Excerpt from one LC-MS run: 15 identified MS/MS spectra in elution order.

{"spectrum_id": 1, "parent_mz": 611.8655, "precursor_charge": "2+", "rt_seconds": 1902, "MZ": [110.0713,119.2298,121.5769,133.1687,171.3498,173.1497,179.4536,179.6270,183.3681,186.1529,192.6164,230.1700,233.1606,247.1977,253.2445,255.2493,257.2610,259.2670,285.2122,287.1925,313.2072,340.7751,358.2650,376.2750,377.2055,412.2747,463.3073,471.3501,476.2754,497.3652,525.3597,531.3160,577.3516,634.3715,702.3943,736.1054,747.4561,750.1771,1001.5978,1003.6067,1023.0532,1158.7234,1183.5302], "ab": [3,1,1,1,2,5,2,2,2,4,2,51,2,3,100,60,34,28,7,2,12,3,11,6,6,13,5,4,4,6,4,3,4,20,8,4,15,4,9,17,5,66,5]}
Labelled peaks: 230.1700 [intact tag] | 634.3715 [y4] | 747.4561 [y5] | 412.2747 [b2-CH4SO] | 358.2650 [y1-H2O] | 377.2055 [b1] | 376.2750 [y1] | 463.3073 [y2] | 577.3516 [y3] | 525.3597 [b3-CH4SO] | 476.2754 [b2]
Top candidate: [+229.1629]-M[+15.9949]VIGNSK[+229.1629]
Certainty: 90%

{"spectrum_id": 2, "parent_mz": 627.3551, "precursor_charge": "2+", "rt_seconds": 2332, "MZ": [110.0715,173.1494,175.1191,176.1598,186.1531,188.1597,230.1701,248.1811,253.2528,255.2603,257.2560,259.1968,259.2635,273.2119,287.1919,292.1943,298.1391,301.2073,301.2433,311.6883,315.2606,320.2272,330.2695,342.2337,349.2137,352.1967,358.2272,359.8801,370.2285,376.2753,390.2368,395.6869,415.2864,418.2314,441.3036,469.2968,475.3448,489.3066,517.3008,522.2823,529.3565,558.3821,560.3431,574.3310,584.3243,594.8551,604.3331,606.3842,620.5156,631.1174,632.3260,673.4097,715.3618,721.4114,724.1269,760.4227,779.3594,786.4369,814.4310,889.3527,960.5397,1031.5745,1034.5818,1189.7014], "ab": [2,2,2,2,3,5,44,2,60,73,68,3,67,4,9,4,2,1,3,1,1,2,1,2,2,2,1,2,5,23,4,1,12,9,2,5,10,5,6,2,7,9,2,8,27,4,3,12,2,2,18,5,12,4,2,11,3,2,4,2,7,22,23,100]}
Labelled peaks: 230.1701 [intact tag] | 376.2753 [y1] | 632.3260 [b4] | 715.3618 [b5-CH4SO] | 475.3448 [y2] | 418.2314 [b2] | 558.3821 [y3-CH4SO] | 287.1919 [b1] | 517.3008 [b3] | 489.3066 [a3] | 673.4097 [y4-CH4SO] | 390.2368 [a2] | 814.4310 [b6-CH4SO] | 779.3594 [b5] | 604.3331 [a4] | 259.1968 [a1]
Top candidate: [+229.1629]-GMVDM[+15.9949]VK[+229.1629]
Certainty: 90%

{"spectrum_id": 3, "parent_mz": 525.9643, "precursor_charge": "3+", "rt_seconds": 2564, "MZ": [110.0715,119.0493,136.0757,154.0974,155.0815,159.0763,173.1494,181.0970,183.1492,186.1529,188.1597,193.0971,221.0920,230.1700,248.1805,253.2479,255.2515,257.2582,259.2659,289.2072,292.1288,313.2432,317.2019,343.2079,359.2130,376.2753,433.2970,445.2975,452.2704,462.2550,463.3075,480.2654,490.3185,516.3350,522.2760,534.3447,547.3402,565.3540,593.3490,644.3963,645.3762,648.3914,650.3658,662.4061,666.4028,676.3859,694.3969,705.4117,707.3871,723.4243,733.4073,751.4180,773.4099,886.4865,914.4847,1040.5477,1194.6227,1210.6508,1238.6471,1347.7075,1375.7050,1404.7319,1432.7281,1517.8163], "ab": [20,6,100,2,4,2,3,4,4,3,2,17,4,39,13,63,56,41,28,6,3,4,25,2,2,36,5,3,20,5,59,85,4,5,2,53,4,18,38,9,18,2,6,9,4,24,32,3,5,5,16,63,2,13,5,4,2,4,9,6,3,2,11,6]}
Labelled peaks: 136.0757 [Y immonium] | 480.2654 [b2] | 751.4180 [b5] | 463.3075 [y2] | 534.3447 [y3] | 230.1700 [intact tag] | 593.3490 [b3] | 376.2753 [y1] | 694.3969 [b4] | 317.2019 [b1] | 676.3859 [b4-H2O] | 452.2704 [a2] | 565.3540 [a3] | 645.3762 [y4-NH3] | 193.0971 [internal-GY-CO] | 733.4073 [b5-H2O] | 886.4865 [a6] | 644.3963 [y4-H2O] | 662.4061 [y4] | 289.2072 [a1] | 462.2550 [b2-H2O] | 723.4243 [a5] | 914.4847 [b6] | 516.3350 [y3-H2O] | 666.4028 [a4] | 221.0920 [internal-GY] | 292.1288 [internal-YQ] | 445.2975 [y2-H2O] | 159.0763 [internal-TG]
Top candidate: [+229.1629]-SYITGYQASK[+229.1629]
Certainty: 99%

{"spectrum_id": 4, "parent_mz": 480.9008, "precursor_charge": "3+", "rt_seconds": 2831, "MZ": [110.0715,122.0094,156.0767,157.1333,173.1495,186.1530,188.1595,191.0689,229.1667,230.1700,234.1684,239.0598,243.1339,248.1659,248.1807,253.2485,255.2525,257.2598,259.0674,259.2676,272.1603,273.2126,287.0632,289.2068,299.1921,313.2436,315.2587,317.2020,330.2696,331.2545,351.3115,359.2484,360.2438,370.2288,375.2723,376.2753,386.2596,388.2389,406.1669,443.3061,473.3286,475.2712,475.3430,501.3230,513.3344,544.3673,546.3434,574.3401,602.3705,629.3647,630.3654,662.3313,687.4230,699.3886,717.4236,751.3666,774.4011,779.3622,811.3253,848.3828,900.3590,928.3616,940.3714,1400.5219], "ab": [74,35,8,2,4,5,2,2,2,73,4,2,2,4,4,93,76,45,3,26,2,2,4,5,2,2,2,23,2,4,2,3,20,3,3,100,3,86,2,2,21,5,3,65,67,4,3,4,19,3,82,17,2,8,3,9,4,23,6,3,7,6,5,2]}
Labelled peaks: 376.2753 [y1] | 388.2389 [b2] | 630.3654 [b4] | 110.0715 [H immonium] | 230.1700 [intact tag] | 513.3344 [y2] | 501.3230 [b3] | 317.2020 [b1] | 779.3622 [b5] | 473.3286 [a3] | 360.2438 [a2] | 602.3705 [a4] | 662.3313 [y3] | 751.3666 [a5] | 900.3590 [a6] | 811.3253 [y4] | 928.3616 [b6] | 289.2068 [a1] | 940.3714 [y5] | 287.0632 [internal-C[+45.9877]H] | 259.0674 [internal-C[+45.9877]H-CO] | 359.2484 [y1-NH3] | 370.2288 [b2-H2O] | 406.1669 [y4++] | 243.1339 [internal-LE]
Top candidate: [+229.1629]-SALEC[+45.9877]C[+45.9877]HK[+229.1629]
Certainty: 90%

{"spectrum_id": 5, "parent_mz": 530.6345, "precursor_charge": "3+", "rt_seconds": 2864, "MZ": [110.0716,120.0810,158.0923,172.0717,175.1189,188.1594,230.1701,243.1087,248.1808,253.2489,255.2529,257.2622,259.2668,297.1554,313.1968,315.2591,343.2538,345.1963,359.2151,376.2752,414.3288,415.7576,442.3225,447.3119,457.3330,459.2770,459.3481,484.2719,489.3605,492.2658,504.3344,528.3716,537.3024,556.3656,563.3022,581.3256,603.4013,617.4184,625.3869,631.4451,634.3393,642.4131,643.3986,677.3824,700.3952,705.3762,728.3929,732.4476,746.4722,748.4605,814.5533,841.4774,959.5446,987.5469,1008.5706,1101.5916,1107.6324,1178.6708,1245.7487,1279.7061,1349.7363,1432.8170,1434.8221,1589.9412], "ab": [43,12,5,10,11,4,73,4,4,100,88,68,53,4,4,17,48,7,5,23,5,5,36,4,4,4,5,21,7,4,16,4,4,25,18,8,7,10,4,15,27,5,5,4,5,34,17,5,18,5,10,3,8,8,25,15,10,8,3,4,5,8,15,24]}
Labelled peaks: 230.1701 [intact tag] | 110.0716 [H immonium] | 705.3762 [b5] | 634.3393 [b4] | 376.2752 [y1] | 563.3022 [b3] | 504.3344 [y3] | 120.0810 [F immonium] | 617.4184 [y4] | 345.1963 [b1] | 748.4605 [y5] | 492.2658 [b2] | 677.3824 [a5] | 447.3119 [y2]
Top candidate: [+229.1629]-DFAAAHMIGAK[+229.1629]
Certainty: 99%
Apparently also in the isolation window: [+229.1629]-IVNSQGNAVFDDK[+229.1629]VR, 4+, precursor 530.80. Ions: 175.1189 [y1] | 442.3225 [b2] | 556.3656 [b3] | 631.4451 [y3] | 643.3986 [b4] | 746.4722 [y4] | 1008.5706 [y6] | 1107.6324 [y7] | 1178.6708 [y8] | 1349.7363 [y10]

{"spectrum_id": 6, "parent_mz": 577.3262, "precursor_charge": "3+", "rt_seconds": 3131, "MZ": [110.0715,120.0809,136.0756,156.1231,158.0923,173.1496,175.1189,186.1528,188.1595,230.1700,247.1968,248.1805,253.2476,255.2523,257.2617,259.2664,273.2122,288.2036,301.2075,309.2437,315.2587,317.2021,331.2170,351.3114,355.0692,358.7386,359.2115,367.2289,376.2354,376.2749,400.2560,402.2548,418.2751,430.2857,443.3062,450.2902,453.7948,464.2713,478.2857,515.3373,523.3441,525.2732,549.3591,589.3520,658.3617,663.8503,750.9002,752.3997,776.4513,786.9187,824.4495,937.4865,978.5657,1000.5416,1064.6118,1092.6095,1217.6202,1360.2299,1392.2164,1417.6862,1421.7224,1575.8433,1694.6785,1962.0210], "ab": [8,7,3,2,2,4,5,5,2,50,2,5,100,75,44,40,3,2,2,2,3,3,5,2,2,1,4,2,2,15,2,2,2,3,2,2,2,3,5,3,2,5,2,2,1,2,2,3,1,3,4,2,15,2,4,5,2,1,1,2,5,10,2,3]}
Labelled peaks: 230.1700 [intact tag] | 376.2749 [y1] | 978.5657 [b4] | 120.0809 [F immonium] | 331.2170 [a1] | 1092.6095 [b5] | 525.2732 [y2] | 1064.6118 [a5] | 359.2115 [b1] | 752.3997 [y4] | 358.7386 [b2++]
Top candidate: [+229.1629]-EK[+229.1629]FDNLC[+45.9877]K[+229.1629]
Certainty: 90%

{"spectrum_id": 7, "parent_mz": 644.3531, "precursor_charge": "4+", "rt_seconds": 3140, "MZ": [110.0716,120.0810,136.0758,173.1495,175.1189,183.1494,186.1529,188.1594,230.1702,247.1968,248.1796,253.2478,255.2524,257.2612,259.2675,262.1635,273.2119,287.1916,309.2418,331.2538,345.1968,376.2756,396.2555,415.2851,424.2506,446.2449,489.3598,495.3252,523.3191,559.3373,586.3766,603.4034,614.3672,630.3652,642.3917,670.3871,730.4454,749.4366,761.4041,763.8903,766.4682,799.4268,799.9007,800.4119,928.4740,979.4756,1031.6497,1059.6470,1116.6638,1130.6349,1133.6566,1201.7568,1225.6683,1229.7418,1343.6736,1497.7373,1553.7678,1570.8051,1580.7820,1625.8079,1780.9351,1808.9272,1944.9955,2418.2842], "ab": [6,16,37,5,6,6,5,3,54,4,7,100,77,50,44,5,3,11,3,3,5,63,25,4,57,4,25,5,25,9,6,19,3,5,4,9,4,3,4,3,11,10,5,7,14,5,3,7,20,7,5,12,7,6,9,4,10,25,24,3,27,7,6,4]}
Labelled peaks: 376.2756 [y1] | 424.2506 [b2] | 230.1702 [intact tag] | 136.0758 [Y immonium] | 1780.9351 [a14] | 489.3598 [y2] | 396.2555 [a2] | 523.3191 [b3] | 1580.7820 [b12-H2O] | 1116.6638 [y8-H2O] | 603.4034 [y3] | 120.0810 [F immonium] | 928.4740 [b6] | 287.1916 [b1] | 766.4682 [y4] | 799.4268 [b5] | 1343.6736 [b9] | 670.3871 [b4] | 1808.9272 [b14] | 1059.6470 [y7-H2O] | 110.0716 [H immonium] | 586.3766 [y3-NH3] | 799.9007 [b12++] | 495.3252 [a3] | 262.1635 [b3++] | 642.3917 [a4] | 1497.7373 [b11] | 749.4366 [y4-NH3]
Top candidate: [+229.1629]-GHVFEEMQRPGTPLYNIK[+229.1629]
Certainty: 99%

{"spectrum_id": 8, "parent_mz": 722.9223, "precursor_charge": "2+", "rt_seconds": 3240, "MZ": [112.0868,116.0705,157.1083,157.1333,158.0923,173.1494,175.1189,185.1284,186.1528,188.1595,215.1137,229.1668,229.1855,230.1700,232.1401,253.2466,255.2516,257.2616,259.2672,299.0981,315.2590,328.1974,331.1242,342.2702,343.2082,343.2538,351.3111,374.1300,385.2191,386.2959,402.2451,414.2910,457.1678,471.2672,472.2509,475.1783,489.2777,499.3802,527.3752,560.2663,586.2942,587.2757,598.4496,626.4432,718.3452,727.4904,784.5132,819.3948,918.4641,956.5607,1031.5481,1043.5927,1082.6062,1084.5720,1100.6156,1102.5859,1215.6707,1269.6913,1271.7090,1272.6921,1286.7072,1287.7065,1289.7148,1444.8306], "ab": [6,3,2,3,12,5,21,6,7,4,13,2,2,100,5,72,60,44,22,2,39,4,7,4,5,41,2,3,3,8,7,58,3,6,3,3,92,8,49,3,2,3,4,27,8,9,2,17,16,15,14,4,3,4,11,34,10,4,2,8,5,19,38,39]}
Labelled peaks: 230.1700 [intact tag] | 489.2777 [y5] | 414.2910 [b2] | 527.3752 [b3] | 343.2538 [b1] | 1444.8306 [precursor] | 315.2590 [a1] | 1102.5859 [y12] | 626.4432 [b4] | 175.1189 [y1] | 819.3948 [y9] | 918.4641 [y10] | 956.5607 [b8] | 1031.5481 [y11] | 215.1137 [y2-NH3] | 158.0923 [y1-NH3] | 1100.6156 [b10] | 727.4904 [b5] | 499.3802 [a3] | 718.3452 [y8] | 386.2959 [a2] | 331.1242 [internal-TGGD] | 402.2451 [y4] | 185.1284 [internal-AL] | 112.0868 [R-NH3 immonium] | 471.2672 [y5-H2O] | 232.1401 [y2] | 1084.5720 [y12-H2O] | 1043.5927 [b9] | 328.1974 [y3-NH3] | 598.4496 [a4] | 1082.6062 [b10-H2O] | 157.1333 [internal-AL-CO] | 472.2509 [y5-NH3] | 587.2757 [y6-NH3] | 385.2191 [y4-NH3] | 157.1083 [y1-H2O] | 784.5132 [b6] | 586.2942 [y6-H2O]
Top candidate: [+229.1629]-IALVTGGDSGIGR
Certainty: 99%

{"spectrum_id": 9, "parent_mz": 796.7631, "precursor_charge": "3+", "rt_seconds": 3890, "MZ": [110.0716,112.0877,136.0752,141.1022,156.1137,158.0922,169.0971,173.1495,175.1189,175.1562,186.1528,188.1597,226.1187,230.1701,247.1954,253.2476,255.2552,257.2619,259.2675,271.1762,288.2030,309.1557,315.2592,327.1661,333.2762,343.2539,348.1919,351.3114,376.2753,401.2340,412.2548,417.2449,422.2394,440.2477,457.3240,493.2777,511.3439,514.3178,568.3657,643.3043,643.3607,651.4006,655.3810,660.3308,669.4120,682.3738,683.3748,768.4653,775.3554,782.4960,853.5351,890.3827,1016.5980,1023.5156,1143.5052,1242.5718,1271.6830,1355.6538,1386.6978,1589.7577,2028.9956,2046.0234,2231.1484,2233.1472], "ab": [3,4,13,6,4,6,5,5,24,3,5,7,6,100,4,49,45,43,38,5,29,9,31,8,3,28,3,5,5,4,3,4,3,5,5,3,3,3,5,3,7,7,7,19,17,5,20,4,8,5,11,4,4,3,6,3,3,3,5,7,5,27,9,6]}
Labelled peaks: 230.1701 [intact tag] | 315.2592 [a1] | 288.2030 [y2] | 343.2539 [b1] | 2046.0234 [y18] | 175.1189 [y1] | 660.3308 [y5] | 669.4120 [b5] | 136.0752 [Y immonium] | 853.5351 [b7] | 775.3554 [y6] | 327.1661 [internal-PAGT] | 1589.7577 [y13-NH3] | 651.4006 [b5-H2O] | 226.1187 [internal-PAG] | 158.0922 [y1-NH3] | 1143.5052 [y9-NH3] | 568.3657 [b4] | 2028.9956 [y18-NH3] | 271.1762 [y2-NH3] | 440.2477 [internal-PAGTI] | 782.4960 [b6] | 417.2449 [y3] | 1016.5980 [b8] | 890.3827 [y7] | 112.0877 [R-NH3 immonium] | 1023.5156 [y18++] | 1242.5718 [y10-NH3] | 643.3043 [y5-NH3] | 1355.6538 [y11-NH3] | 511.3439 [b3] | 348.1919 [internal-IAY]
Top candidate: [+229.1629]-LPAGTIAYLVNRDDNEELR
Certainty: 99%

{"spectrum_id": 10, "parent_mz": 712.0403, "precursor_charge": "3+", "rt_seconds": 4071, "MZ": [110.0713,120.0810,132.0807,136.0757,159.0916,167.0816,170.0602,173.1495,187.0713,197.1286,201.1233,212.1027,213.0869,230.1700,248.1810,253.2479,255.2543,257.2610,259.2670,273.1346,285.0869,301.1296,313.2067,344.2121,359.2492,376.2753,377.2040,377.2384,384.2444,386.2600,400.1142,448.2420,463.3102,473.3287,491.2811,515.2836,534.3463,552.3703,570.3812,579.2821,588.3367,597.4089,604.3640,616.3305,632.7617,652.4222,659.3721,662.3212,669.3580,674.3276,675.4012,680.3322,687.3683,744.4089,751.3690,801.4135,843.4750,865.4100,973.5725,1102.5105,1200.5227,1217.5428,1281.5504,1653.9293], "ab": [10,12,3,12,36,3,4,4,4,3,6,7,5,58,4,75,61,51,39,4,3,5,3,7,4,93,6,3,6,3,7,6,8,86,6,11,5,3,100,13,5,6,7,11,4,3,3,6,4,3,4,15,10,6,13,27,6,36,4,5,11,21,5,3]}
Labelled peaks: 570.3812 [y3] | 376.2753 [y1] | 473.3287 [y2] | 230.1700 [intact tag] | 865.4100 [b6] | 159.0916 [W immonium] | 801.4135 [b6-CH4SO] | 1217.5428 [b9-CH4SO] | 680.3322 [b4] | 751.3690 [b5] | 579.2821 [b3] | 616.3305 [b4-CH4SO] | 515.2836 [b3-CH4SO] | 687.3683 [b5-CH4SO] | 377.2040 [b1] | 662.3212 [b4-H2O] | 384.2444 [b2-CH4SO] | 448.2420 [b2] | 1281.5504 [b9] | 301.1296 [internal-NW] | 273.1346 [internal-NW-CO] | 359.2492 [y1-NH3] | 552.3703 [y3-H2O]
Top candidate: [+229.1629]-M[+15.9949]AMTANWDDIGIPPK[+229.1629]
Certainty: 99%

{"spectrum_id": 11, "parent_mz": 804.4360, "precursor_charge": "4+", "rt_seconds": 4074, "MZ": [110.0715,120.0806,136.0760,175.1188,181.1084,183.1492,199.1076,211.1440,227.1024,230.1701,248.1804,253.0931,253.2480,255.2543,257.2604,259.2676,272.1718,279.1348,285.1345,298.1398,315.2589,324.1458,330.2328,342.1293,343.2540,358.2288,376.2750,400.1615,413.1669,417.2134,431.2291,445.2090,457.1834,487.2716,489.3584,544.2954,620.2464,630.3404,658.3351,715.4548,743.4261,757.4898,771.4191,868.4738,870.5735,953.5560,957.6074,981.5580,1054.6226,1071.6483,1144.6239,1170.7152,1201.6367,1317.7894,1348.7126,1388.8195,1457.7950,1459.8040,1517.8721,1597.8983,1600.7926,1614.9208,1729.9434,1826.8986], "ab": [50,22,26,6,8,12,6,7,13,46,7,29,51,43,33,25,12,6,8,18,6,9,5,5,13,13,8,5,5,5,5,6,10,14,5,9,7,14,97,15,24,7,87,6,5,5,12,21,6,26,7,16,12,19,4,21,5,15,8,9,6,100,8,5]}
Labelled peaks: 1614.9208 [y12] | 658.3351 [b4] | 771.4191 [b5] | 110.0715 [H immonium] | 230.1701 [intact tag] | 253.0931 [internal-HD] | 136.0760 [Y immonium] | 1071.6483 [y7] | 743.4261 [a5] | 120.0806 [F immonium] | 1388.8195 [y10] | 981.5580 [b7] | 1317.7894 [y9] | 298.1398 [internal-PEA] | 1170.7152 [y8] | 487.2716 [b2] | 630.3404 [a4] | 358.2288 [b1] | 227.1024 [internal-PE] | 272.1718 [y2] | 1201.6367 [b9] | 183.1492 [internal-LP-CO] | 957.6074 [y6] | 457.1834 [internal-GFHD] | 1597.8983 [y12-NH3] | 544.2954 [b3] | 1517.8721 [y11] | 285.1345 [internal-FH] | 1729.9434 [y13] | 211.1440 [internal-LP] | 1144.6239 [b8] | 757.4898 [y4] | 1054.6226 [y7-NH3] | 445.2090 [internal-PEAF] | 175.1188 [y1] | 1600.7926 [b12] | 868.4738 [b6] | 199.1076 [internal-PE-CO] | 400.1615 [internal-FHD] | 342.1293 [internal-DPE] | 431.2291 [internal-PLYG] | 330.2328 [a1] | 1826.8986 [b14] | 870.5735 [y5] | 413.1669 [internal-DPEA] | 1348.7126 [b10]
Top candidate: [+229.1629]-QEGNLPLYGFHDPEAFVNSIQK[+229.1629]PR
Certainty: 99%

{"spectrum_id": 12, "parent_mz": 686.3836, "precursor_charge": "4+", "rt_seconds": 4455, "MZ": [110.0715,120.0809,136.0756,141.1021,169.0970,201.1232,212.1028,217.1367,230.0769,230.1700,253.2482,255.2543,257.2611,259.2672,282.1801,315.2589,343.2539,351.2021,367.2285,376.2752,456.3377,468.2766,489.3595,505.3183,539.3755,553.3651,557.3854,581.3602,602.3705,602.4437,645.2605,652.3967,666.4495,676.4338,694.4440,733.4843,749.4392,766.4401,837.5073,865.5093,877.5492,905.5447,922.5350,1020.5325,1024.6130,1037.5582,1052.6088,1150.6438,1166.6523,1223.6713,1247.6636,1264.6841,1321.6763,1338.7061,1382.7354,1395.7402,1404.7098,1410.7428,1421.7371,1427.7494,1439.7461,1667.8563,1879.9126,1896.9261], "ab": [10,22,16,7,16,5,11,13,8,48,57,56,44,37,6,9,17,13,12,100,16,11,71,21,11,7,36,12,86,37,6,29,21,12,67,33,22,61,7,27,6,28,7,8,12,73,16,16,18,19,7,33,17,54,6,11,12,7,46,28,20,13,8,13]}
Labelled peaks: 376.2752 [y1] | 602.3705 [y3] | 1037.5582 [b8] | 766.4401 [b5] | 230.1700 [intact tag] | 1264.6841 [b10] | 652.3967 [b4] | 1427.7494 [b11] | 865.5093 [b6] | 120.0809 [F immonium] | 749.4392 [y4] | 505.3183 [y2] | 1150.6438 [b9] | 136.0756 [Y immonium] | 581.3602 [b3] | 367.2285 [b1] | 468.2766 [b2] | 110.0715 [H immonium] | 1020.5325 [b8-NH3] | 553.3651 [a3] | 922.5350 [b7] | 1247.6636 [b10-NH3] | 282.1801 [b3-H2O++]
Top candidate: [+229.1629]-HTLANVGDLNYPAISVVFPEK[+229.1629]
Certainty: 99%
Apparently also in the isolation window: [+229.1629]-IITHPNFNGNTLDNDIMLIK[+229.1629], 4+, precursor 686.13. Ions: 456.3377 [b2] | 489.3595 [y2] | 557.3854 [b3] | 602.4437 [y3] | 694.4440 [b4] | 733.4843 [y4] | 905.5447 [b6] | 1052.6088 [b7] | 1166.6523 [b8] | 1223.6713 [b9]

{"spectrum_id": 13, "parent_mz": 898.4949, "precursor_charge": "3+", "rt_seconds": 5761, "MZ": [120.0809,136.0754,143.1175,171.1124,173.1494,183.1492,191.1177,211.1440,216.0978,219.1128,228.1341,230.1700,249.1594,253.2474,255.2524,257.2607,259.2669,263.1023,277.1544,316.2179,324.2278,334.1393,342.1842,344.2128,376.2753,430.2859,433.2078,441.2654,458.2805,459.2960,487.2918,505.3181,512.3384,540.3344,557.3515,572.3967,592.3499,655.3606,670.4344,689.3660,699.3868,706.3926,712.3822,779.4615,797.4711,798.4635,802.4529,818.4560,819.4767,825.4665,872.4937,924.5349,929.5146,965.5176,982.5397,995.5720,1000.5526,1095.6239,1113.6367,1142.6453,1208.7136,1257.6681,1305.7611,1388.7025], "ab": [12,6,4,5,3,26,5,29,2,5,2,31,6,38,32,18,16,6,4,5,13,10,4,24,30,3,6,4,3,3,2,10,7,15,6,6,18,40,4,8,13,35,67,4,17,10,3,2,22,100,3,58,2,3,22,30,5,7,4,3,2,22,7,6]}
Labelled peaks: 825.4665 [b6] | 712.3822 [b5] | 924.5349 [b7] | 655.3606 [b4] | 706.3926 [y4] | 230.1700 [intact tag] | 376.2753 [y1] | 995.5720 [b8] | 211.1440 [internal-PL] | 183.1492 [internal-PL-CO] | 344.2128 [b1] | 982.5397 [y6] | 1257.6681 [b10] | 819.4767 [y5] | 592.3499 [y3] | 797.4711 [a6] | 540.3344 [b3] | 324.2278 [internal-PLL] | 120.0809 [F immonium] | 505.3181 [y2] | 334.1393 [internal-AFD] | 689.3660 [y4-NH3] | 512.3384 [a3] | 1095.6239 [y7] | 1305.7611 [y9] | 136.0754 [Y immonium] | 1388.7025 [b11] | 249.1594 [internal-LY-CO] | 433.2078 [internal-VAFD] | 263.1023 [internal-FD] | 171.1124 [internal-GI] | 191.1177 [internal-AF-CO] | 219.1128 [internal-AF] | 316.2179 [a1] | 441.2654 [b2] | 342.1842 [internal-MPL] | 143.1175 [internal-GI-CO] | 277.1544 [internal-LY] | 1142.6453 [b9] | 802.4529 [y5-NH3] | 965.5176 [y6-NH3] | 487.2918 [internal-PLLY] | 228.1341 [internal-IN] | 1208.7136 [y8]
Top candidate: [+229.1629]-NPVDGIVAFDMPLLYINSEK[+229.1629]
Certainty: 99%

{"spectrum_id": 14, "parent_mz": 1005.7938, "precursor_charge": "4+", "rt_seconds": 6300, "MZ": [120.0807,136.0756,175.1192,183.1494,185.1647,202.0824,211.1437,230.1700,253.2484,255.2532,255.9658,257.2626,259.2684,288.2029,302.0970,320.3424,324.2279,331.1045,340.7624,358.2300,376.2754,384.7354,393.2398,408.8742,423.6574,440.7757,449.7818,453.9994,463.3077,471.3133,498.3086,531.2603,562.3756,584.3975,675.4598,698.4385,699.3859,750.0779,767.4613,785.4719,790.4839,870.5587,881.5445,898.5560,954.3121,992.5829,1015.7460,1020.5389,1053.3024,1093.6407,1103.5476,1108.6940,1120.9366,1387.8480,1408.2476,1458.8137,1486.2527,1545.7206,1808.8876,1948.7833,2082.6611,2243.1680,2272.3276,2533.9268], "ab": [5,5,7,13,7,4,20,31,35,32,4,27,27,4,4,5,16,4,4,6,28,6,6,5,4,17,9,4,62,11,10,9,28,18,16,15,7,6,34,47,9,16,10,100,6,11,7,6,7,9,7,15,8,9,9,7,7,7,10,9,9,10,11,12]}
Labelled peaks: 898.5560 [b7] | 463.3077 [y2] | 785.4719 [b6] | 767.4613 [b6-H2O] | 230.1700 [intact tag] | 562.3756 [y3] | 376.2754 [y1] | 211.1437 [internal-LP] | 584.3975 [b4] | 324.2279 [internal-LPL] | 870.5587 [a7] | 675.4598 [y4] | 698.4385 [b5] | 1108.6940 [b9] | 183.1494 [internal-LP-CO] | 471.3133 [b3] | 992.5829 [y7] | 790.4839 [y5] | 358.2300 [b2] | 202.0824 [internal-NS] | 302.0970 [internal-DEG]
Top candidate: [+229.1629]-GALLNSLPLLVNSLTSSDEGADSAAVAMTTTDLVSK[+229.1629]
Certainty: 90%

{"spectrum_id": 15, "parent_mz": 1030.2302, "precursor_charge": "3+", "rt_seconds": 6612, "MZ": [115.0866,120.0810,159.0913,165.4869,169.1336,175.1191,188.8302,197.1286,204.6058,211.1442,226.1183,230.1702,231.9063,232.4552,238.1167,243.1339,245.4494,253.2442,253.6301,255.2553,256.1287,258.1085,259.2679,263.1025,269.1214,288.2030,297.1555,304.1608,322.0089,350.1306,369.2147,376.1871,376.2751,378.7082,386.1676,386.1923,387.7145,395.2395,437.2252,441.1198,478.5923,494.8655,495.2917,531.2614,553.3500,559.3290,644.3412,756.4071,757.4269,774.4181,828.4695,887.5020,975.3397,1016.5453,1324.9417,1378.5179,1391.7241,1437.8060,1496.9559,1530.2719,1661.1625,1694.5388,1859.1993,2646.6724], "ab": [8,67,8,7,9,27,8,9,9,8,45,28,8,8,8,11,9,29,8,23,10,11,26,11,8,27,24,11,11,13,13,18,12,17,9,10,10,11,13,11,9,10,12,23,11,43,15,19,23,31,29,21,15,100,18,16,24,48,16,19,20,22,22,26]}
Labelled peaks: 1016.5453 [b7] | 120.0810 [F immonium] | 1437.8060 [y12] | 559.3290 [b3] | 774.4181 [b5] | 230.1702 [intact tag] | 175.1191 [y1] | 1391.7241 [b10] | 297.1555 [internal-PQA] | 887.5020 [b6] | 756.4071 [b5-H2O] | 376.1871 [internal-LFD] | 304.1608 [y2] | 386.1676 [internal-QEQ]
Top candidate: [+229.1629]-LTDQSLELFDFLPQAIQEQLLLER
Certainty: 90%

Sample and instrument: Sampled organism(s): Lathyrus oleraceus subsp. oleraceus. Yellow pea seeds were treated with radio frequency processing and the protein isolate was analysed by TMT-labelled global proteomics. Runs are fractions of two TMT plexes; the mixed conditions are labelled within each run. Conditions of this sample: material: seed protein isolate. Enzyme used for proteolysis: trypsin. The instrument used was Q Exactive.